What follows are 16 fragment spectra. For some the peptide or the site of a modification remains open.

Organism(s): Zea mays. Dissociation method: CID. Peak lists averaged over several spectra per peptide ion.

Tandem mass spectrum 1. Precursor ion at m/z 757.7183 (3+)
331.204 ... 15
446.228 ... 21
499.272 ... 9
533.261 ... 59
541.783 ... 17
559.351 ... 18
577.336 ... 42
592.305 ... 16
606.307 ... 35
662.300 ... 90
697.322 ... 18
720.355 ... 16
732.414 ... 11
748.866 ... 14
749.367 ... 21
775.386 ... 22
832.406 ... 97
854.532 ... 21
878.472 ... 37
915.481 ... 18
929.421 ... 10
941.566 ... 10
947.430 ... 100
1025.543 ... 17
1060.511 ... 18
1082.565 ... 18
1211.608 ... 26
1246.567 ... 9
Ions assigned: 331.20 y3+ | 446.23 y4+ | 533.26 y5+ | 541.78 b11++ | 577.34 b6+ | 606.31 b12++ | 662.30 y6+ | 697.32 y13++ | 720.36 b14++ | 748.87 b15++ | 749.37 b15++ isotope | 775.39 y7+ | 832.41 y8+ | 878.47 b9+ | 929.42 y9-H2O+ | 947.43 y9+ | 1025.54 b10+ | 1060.51 y10+ | 1082.57 b11+ | 1211.61 b12+ | 1246.57 y12+
Peptide call: GAVIHVPGFFGEIDGLESN[Deamidated]GVR
Assignment confidence: 0.99
Next best: n/a
Explained intensity: 87%; Cleavages seen: 12 of 21; Species: Zea mays

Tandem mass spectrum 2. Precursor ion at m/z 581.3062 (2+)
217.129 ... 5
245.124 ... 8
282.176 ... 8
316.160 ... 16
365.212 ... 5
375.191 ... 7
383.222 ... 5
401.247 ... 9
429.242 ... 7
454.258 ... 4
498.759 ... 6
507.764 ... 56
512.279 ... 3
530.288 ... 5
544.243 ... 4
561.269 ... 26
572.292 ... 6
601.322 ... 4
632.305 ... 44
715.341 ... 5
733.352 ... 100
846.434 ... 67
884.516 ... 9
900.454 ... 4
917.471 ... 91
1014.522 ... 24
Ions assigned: 217.13 a2+ | 245.12 b2+ | 282.18 PAL internal | 316.16 b3+ | 375.19 y3+ | 383.22 PALT internal | 401.25 a4+ | 429.24 b4+ | 454.26 PALTA internal | 498.76 y9-H2O++ | 507.76 y9++ | 512.28 b5-H2O+ | 530.29 b5+ | 544.24 y4-NH3+ | 561.27 y4+ | 572.29 prec-H2O++ | 601.32 b6+ | 632.31 y5+ | 715.34 y6-H2O+ | 733.35 y6+ | 846.43 y7+ | 917.47 y8+ | 1014.52 y9+
Peptide call: FPALTAWAER
Assignment confidence: 0.99
Next best: n/a
Explained intensity: 97%; Cleavages seen: 7 of 9

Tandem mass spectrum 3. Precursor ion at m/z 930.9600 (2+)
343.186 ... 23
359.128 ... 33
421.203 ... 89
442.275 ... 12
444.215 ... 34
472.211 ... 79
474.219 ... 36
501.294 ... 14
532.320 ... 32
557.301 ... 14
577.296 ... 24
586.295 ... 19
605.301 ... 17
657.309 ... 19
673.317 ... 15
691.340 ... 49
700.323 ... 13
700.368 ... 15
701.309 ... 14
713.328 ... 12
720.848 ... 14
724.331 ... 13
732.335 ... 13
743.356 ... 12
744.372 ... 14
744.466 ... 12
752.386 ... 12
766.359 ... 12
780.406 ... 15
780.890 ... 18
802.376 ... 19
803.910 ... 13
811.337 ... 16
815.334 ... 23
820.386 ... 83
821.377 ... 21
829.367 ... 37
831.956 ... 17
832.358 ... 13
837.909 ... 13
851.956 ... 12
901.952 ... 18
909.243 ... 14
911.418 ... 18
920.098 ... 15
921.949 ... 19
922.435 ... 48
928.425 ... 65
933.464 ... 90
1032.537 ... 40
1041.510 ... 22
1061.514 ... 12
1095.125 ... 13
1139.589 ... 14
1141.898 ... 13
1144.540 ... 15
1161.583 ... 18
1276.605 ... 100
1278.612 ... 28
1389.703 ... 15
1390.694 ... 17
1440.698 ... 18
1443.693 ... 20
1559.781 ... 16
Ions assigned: 359.13 b3+ | 421.20 y4+ | 444.22 a4+ | 472.21 b4+ | 577.30 y5+ | 673.32 y6-H2O+ | 691.34 y6+ | 700.32 b6+ | 720.85 b12++ | 743.36 y13-NH3++ | 780.41 y14++ | 802.38 y7-H2O+ | 811.34 b7-H2O+ | 820.39 y7+ | 821.38 y7+ isotope | 829.37 b7+ | 921.95 prec-H2O++ | 922.44 prec-NH3++ | 928.43 b8+ | 933.46 y8+ | 1032.54 y9+ | 1041.51 b9+ | 1144.54 y10-NH3+ | 1161.58 y10+ | 1276.61 y11+ | 1389.70 y12+ | 1390.69 y12+ isotope | 1440.70 b12+ | 1559.78 y14+
Peptide call: DWGLIDEVIENRPASF
Assignment confidence: 0.99
Next best: n/a
Explained intensity: 64%; Cleavages seen: 11 of 15

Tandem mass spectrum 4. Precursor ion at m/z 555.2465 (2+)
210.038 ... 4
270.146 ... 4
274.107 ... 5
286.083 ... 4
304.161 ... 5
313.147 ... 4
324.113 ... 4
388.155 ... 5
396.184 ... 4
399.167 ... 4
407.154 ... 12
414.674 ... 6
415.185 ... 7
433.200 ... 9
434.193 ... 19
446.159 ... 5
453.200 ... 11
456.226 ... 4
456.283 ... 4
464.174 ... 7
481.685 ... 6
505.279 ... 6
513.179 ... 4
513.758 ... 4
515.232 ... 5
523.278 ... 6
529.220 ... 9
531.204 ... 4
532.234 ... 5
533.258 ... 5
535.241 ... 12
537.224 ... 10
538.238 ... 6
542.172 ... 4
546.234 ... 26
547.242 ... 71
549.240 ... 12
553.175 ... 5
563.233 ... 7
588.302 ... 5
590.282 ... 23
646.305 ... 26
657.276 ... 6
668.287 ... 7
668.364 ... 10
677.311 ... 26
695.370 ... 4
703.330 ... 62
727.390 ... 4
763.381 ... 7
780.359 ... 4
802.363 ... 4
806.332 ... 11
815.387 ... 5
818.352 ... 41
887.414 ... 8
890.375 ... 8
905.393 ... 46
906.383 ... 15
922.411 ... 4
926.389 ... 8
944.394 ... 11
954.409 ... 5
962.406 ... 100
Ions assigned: 274.11 b3-H2O+ | 304.16 y2+ | 407.15 b4+ | 415.19 y3-H2O+ | 433.20 y3+ | 446.16 b5-H2O+ | 453.20 y8++ | 464.17 b5+ | 529.22 y4-H2O+ | 535.24 a6+ | 546.23 prec-H2O++ | 547.24 y4+ | 563.23 b6+ | 646.31 y5+ | 703.33 y6+ | 806.33 b8+ | 818.35 y7+ | 905.39 y8+ | 906.38 y8+ isotope | 944.39 y9-H2O+ | 962.41 y9+
Peptide call: FGSDGVNEER
Assignment confidence: 0.99
Next best: n/a
Explained intensity: 63%; Cleavages seen: 8 of 9

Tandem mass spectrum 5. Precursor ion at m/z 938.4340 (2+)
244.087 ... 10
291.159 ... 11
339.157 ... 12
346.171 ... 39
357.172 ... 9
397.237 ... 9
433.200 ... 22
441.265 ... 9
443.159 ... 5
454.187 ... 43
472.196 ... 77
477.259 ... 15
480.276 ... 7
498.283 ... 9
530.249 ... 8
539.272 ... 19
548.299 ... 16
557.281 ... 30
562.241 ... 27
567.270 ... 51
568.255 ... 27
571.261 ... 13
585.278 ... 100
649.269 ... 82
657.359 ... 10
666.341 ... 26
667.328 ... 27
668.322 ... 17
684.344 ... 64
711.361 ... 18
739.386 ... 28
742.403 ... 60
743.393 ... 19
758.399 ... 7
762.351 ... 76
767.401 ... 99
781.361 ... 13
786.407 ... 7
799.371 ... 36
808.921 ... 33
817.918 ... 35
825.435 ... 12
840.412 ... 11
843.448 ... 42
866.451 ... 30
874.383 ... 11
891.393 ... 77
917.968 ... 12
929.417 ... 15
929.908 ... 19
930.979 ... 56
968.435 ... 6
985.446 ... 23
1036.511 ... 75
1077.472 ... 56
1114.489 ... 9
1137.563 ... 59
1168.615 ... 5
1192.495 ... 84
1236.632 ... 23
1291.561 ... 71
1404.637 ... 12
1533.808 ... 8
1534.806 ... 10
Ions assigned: 244.09 b2+ | 339.16 b3-H2O+ | 357.17 b3+ | 433.20 y3+ | 441.27 LDIV internal | 454.19 b4-H2O+ | 472.20 b4+ | 557.28 a5+ | 562.24 y4+ | 567.27 b5-H2O+ | 568.26 b5-NH3+ | 585.28 b5+ | 649.27 y5+ | 666.34 b6-H2O+ | 667.33 b6-NH3+ | 668.32 b6-NH3+ isotope | 684.34 b6+ | 762.35 y6+ | 781.36 b7-H2O+ | 799.37 b7+ | 891.39 y7+ | 929.42 prec-H2O++ | 929.91 prec-NH3++ | 985.45 b8+ | 1077.47 y8+ | 1114.49 b9+ | 1192.50 y9+ | 1291.56 y10+ | 1404.64 y11+
Peptide call: ENLDIVDWELSEEER
Assignment confidence: 0.99
Next best: n/a
Explained intensity: 58%; Cleavages seen: 11 of 14; Species: Zea mays

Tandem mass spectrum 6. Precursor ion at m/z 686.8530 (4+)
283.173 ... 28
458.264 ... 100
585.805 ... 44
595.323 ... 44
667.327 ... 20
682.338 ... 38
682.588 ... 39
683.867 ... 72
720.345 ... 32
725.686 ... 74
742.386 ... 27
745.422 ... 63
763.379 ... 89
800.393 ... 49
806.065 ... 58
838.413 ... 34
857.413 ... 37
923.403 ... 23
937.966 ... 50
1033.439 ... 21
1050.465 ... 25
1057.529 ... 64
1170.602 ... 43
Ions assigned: 458.26 y4+ | 585.81 y10++ | 595.32 y5+ | 667.33 b7-NH3+ | 682.34 prec-H2O++++ | 682.59 prec-NH3++++ | 683.87 y12++ | 725.69 y18+++ | 742.39 y6+ | 763.38 y19+++ | 806.07 y20+++ | 857.41 y7+ | 937.97 y16++ | 1057.53 y9+ | 1170.60 y10+
Peptide call: GGTLQINWHDQQPVLSLDFHPVSR
Assignment confidence: 0.90
Next best: n/a
Explained intensity: 74%; Cleavages seen: 11 of 23

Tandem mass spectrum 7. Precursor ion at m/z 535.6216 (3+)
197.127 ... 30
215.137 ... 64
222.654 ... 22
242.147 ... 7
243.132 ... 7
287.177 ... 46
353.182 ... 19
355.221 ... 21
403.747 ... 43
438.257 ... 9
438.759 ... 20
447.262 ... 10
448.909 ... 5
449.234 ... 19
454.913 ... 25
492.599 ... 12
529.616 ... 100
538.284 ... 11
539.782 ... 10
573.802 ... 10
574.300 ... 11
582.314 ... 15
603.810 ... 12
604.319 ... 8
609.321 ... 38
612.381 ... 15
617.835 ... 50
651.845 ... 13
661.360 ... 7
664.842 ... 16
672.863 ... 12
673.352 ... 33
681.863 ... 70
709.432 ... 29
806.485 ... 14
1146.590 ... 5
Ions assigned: 215.14 a2+ | 222.65 y3++ | 242.15 IQ internal | 243.13 b2+ | 287.18 y4++ | 353.18 b3-H2O+ | 454.91 y11+++ | 492.60 y12+++ | 529.62 prec-H2O+++ | 538.28 y8-NH3++ | 573.80 y9-NH3++ | 574.30 y9-NH3++ isotope | 582.31 y9++ | 609.32 y10-NH3++ | 617.84 y10++ | 672.86 y11-H2O++ | 673.35 y11-NH3++ | 681.86 y11++ | 1146.59 y9-NH3+
Peptide call: EIQAAFRTDEIRR
Assignment confidence: 0.90
Next best: n/a
Explained intensity: 66%; Cleavages seen: 6 of 12

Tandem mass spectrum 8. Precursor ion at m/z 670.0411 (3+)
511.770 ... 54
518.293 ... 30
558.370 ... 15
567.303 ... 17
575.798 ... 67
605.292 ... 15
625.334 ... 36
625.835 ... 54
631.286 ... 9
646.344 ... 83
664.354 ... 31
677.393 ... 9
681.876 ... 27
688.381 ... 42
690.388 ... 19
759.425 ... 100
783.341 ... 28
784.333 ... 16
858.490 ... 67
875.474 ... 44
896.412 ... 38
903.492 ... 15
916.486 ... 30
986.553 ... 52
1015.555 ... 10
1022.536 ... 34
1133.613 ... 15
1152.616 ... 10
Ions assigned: 511.77 b9++ | 518.29 y4+ | 567.30 y9++ | 575.80 b10++ | 625.33 b11++ | 625.84 b11++ isotope | 646.34 y5+ | 664.35 prec-NH3+++ | 681.88 b12++ | 759.43 y6+ | 858.49 y7+ | 875.47 b8+ | 903.49 y15-NH3++ | 986.55 y8+ | 1022.54 b9+ | 1133.61 y9+
Peptide call: GQHRPLSVFQVLQTLER
Assignment confidence: 0.90
Next best: n/a
Explained intensity: 75%; Cleavages seen: 6 of 16

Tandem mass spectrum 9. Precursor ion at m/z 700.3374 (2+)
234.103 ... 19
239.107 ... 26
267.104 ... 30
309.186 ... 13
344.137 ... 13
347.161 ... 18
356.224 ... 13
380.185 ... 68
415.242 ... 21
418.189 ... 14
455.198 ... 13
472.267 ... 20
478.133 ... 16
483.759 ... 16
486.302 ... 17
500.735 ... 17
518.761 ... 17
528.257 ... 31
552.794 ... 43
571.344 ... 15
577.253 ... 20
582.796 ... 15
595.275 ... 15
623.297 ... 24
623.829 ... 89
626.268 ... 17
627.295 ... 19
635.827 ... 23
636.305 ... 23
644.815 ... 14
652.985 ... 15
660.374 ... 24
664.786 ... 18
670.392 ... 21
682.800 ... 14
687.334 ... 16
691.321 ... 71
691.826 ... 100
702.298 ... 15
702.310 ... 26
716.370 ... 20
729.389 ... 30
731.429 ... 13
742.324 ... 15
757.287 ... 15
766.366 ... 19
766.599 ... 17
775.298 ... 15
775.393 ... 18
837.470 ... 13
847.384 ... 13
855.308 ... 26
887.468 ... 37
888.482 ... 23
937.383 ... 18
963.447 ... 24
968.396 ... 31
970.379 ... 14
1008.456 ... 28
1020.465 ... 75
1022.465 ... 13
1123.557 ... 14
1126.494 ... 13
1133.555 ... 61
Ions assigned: 239.11 a2+ | 267.10 b2+ | 344.14 N[Deamidated]DL internal | 380.19 b3+ | 415.24 y3-NH3+ | 627.30 b11++ | 635.83 y11++ | 660.37 y5+ | 691.32 prec-H2O++ | 691.83 prec-NH3++ | 775.39 y6+ | 855.31 b8+ | 963.45 y8+ | 968.40 b9+ | 1020.47 y9+ | 1133.56 y10+
Peptide call: EHLGGMN[Deamidated]DLWVK
Assignment confidence: 0.99
Next best: n/a
Explained intensity: 40%; Cleavages seen: 9 of 11

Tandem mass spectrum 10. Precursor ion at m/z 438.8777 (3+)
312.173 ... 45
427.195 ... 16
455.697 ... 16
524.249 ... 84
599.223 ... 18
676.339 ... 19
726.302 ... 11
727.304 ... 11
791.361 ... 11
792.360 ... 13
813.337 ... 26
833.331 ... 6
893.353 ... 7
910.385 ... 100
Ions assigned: 312.17 y2+ | 427.20 y3+ | 455.70 y8++ | 524.25 y4+ | 599.22 PSSDPD internal | 676.34 b7+ | 726.30 y6+ | 791.36 b8+ | 813.34 y7+ | 893.35 y8-NH3+ | 910.39 y8+
Peptide call: GLPHPSSDPDHR
Assignment confidence: 0.99
Next best: n/a
Explained intensity: 92%; Cleavages seen: 7 of 11

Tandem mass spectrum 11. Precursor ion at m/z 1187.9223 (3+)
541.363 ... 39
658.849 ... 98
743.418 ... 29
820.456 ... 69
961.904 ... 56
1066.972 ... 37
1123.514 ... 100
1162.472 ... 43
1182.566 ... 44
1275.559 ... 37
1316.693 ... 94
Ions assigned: 541.36 y5+ | 658.85 y12++ | 743.42 y7+ | 820.46 y15++ | 1162.47 b10+ | 1275.56 b11+ | 1316.69 y12+
Peptide call: EPDYEQSEAILWESTGSPLIPLSEFSDPIIAK
Assignment confidence: 0.55
Next best: n/a

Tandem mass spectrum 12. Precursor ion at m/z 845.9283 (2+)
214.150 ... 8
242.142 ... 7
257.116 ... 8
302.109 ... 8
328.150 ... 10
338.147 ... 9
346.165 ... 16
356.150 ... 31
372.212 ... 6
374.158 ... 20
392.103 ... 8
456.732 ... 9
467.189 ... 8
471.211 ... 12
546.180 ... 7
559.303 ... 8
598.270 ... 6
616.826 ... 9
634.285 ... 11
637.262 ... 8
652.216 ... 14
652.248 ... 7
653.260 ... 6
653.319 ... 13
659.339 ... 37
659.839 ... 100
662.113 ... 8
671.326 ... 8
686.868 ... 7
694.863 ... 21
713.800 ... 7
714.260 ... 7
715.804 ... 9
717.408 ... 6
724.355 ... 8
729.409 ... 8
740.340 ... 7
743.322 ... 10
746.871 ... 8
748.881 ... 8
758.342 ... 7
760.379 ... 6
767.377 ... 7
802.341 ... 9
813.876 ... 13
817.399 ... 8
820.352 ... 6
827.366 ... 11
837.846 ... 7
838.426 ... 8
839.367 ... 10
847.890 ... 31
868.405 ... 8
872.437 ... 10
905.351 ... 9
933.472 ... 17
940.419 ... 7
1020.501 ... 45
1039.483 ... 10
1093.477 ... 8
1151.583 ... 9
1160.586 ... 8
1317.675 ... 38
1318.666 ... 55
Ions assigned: 346.17 a5+ | 356.15 b5-H2O+ | 374.16 b5+ | 471.21 b6+ | 653.32 b8-H2O+ | 659.34 y13++ | 671.33 b8+ | 694.86 y14++ | 740.34 b9-H2O+ | 758.34 b9+ | 817.40 y17++ | 827.37 b10-H2O+ | 933.47 y9+ | 1020.50 y10+ | 1160.59 b13+ | 1317.68 y13+ | 1318.67 y13+ isotope
Peptide call: GTSGAPSISSTITESPAK
Assignment confidence: 0.90
Next best: n/a
Explained intensity: 42%; Cleavages seen: 7 of 17

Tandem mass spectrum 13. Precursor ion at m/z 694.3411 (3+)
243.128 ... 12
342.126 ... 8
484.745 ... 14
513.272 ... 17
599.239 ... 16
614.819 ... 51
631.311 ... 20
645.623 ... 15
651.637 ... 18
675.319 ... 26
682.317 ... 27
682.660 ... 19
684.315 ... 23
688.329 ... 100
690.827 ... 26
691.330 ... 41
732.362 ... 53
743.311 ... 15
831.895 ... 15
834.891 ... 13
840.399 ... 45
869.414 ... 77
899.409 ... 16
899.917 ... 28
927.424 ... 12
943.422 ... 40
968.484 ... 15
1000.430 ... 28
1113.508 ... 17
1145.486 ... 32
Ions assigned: 342.13 PDE internal | 484.75 y8++ | 599.24 PDEWA internal | 631.31 y5+ | 675.32 b12++ | 688.33 prec-H2O+++ | 732.36 y6+ | 743.31 b7+ | 831.90 y14-NH3++ | 834.89 b15++ | 840.40 y14++ | 869.41 y7+ | 899.41 b16++ | 899.92 b16++ isotope | 968.48 y8+ | 1000.43 b9+ | 1113.51 b10+
Peptide call: EGSKPDEWALVHTFAEHK
Assignment confidence: 0.99
Next best: n/a
Explained intensity: 60%; Cleavages seen: 9 of 17

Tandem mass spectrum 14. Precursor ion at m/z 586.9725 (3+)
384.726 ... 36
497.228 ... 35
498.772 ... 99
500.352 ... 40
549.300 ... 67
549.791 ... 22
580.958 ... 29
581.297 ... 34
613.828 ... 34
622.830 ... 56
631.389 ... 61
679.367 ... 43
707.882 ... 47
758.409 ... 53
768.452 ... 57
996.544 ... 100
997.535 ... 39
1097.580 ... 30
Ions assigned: 384.73 y6++ | 497.23 b6-H2O+ | 498.77 y8++ | 500.35 y4+ | 549.30 y9++ | 580.96 prec-H2O+++ | 581.30 prec-NH3+++ | 613.83 y10-H2O++ | 622.83 y10++ | 631.39 y5+ | 679.37 y11++ | 707.88 y12++ | 758.41 y13++ | 768.45 y6+ | 996.54 y8+ | 997.54 y8+ isotope | 1097.58 y9+
Peptide call: GGETGIFTPMHMVLLR
Assignment confidence: 0.99
Next best: n/a
Explained intensity: 98%; Cleavages seen: 9 of 15

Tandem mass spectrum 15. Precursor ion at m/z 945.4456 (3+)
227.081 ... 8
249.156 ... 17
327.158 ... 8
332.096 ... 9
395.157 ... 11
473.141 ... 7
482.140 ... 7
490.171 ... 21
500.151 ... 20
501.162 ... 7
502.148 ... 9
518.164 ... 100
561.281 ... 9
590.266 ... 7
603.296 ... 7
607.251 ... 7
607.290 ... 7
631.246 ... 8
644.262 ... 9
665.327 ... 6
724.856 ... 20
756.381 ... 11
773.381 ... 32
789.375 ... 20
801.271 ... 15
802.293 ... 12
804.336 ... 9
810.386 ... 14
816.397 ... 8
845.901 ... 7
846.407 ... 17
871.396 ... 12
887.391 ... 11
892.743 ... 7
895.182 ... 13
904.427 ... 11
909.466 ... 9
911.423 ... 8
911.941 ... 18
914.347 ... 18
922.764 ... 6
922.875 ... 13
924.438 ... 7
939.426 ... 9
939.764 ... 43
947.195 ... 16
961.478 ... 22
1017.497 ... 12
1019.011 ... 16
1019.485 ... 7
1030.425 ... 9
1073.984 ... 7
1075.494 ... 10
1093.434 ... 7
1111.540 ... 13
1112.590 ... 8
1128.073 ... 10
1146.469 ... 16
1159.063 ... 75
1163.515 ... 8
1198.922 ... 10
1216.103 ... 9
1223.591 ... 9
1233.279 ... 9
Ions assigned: 490.17 a5+ | 500.15 b5-H2O+ | 501.16 b5-H2O+ isotope | 518.16 b5+ | 724.86 y13++ | 756.38 y6+ | 789.38 y14++ | 801.27 b8+ | 845.90 y15++ | 892.74 y24+++ | 911.42 y16++ | 914.35 b9+ | 939.43 b18++ | 939.76 prec-NH3+++ | 1017.50 y18++ | 1159.06 y21++ | 1163.52 y10-H2O+ | 1223.59 y22++
Peptide call: GTDDEPGEIVMIEGPIHSSNVM[Oxidation]LYSK
Assignment confidence: 0.90
Next best: n/a
Explained intensity: 45%; Cleavages seen: 11 of 25

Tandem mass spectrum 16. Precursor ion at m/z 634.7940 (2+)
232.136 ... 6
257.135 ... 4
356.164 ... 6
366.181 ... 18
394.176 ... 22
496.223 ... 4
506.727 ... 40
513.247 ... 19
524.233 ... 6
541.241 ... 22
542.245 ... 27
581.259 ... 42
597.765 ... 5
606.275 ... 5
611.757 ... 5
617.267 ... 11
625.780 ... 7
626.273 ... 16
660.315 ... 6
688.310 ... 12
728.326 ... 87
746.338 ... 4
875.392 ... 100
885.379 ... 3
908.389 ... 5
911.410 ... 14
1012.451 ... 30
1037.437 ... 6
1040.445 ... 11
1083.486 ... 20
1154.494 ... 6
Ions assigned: 232.14 y2+ | 356.16 AHF internal | 366.18 a4+ | 394.18 b4+ | 506.73 y8++ | 513.25 a5+ | 524.23 y4+ | 541.24 b5+ | 542.25 y9++ | 581.26 y5+ | 597.77 y10-NH3++ | 606.28 y10++ | 625.78 prec-H2O++ | 626.27 prec-NH3++ | 660.32 a6+ | 688.31 b6+ | 728.33 y6+ | 875.39 y7+ | 908.39 b8+ | 1012.45 y8+ | 1037.44 b9+ | 1083.49 y9+
Peptide call: GQAHFFGYEGR
Assignment confidence: 0.99
Next best: n/a
Explained intensity: 89%; Cleavages seen: 9 of 10